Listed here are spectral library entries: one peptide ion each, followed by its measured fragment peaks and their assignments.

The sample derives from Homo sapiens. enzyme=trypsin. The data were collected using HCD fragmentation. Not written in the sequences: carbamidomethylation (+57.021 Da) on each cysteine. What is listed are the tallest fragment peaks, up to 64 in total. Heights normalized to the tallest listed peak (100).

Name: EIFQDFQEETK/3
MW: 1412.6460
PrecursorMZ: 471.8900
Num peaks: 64
120.081 100 immonium F
129.066 4
129.102 10 y1-H2O
147.113 18 y1
159.081 3
159.092 25
165.103 3
187.087 4
197.129 39
215.140 12 a2
218.150 20
225.124 12 b2-H2O
229.102 3
235.108 4
243.135 5 b2
244.094 5 QD internal
248.161 21 y2
258.124 19
268.166 9
276.135 17 FQ internal
284.010 23
296.160 3
316.140 5
324.654 5
333.178 11
359.194 4 y3-H2O
360.173 12 y3-NH3
360.674 13
372.193 12 b3-H2O
374.136 9
377.203 5 y3
382.676 3 y6-NH3++
390.201 3 b3
391.158 27
402.027 4
444.206 5
454.247 12
462.220 63
462.790 3
482.240 12
488.238 5 y4-H2O
500.249 3 b4-H2O
503.738 3
504.238 4
504.715 3
506.247 45 y4
565.309 40
577.758 4 y9-NH3++
586.268 9 y9++
615.278 14 b5-H2O
616.290 15 y5-H2O
617.281 38 y5-NH3
620.336 3
620.825 4
633.290 21 b5
634.307 40 y5
648.298 48
719.343 16
781.369 11 y6
896.401 12 y7
988.162 3
1129.617 3
1254.528 3
1317.905 3
How sure: very high, 99%